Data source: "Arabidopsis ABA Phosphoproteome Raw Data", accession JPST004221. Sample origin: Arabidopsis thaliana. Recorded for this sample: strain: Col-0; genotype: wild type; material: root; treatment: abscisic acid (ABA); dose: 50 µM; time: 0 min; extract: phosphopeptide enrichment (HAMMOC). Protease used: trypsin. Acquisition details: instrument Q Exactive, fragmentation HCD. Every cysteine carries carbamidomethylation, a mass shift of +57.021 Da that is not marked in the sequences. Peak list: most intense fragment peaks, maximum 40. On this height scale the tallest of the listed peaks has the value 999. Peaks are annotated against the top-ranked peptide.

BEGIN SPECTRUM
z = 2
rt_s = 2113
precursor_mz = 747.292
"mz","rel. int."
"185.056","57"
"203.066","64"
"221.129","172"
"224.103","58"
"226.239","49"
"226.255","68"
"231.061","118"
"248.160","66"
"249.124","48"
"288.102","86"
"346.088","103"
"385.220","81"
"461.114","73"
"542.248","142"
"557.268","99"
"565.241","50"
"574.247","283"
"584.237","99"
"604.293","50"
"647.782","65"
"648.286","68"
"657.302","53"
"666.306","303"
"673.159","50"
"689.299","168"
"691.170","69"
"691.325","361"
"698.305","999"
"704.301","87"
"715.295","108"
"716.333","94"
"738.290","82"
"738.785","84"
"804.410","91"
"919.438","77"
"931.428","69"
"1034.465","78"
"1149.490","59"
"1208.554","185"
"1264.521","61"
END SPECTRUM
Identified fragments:
y2+ +TK: 248.160
y3+ +H: 385.220
y5+ +GD: 557.268
y6+ +M(ox): 704.301
y8+ +NL: 931.428
b2+ +TF: 249.124
y10-H3PO4++: 574.247
y11-H3PO4++: 647.782
a2+: 221.129
parent-H3PO4++: 698.305
parent-CH4SO++: 715.295
parent-H2O++: 738.290
parent-NH3++: 738.785
y11-H3PO4++ isotope: 648.286
First choice: TFS(ph)M(ox)NLM(ox)GDHTK
Assignment confidence: confident
Not ruled out: none
Molecular formula: C58H93N16O24PS2
Calculated mass: 1492.5728 Da
Explained intensity: 46%
Bonds covered: 6 of 11
Measured neutral mass: 1492.569 Da
Residues the ladder does not order: T1-F2, S3-M4, N5-L6, G8-D9, T11-K12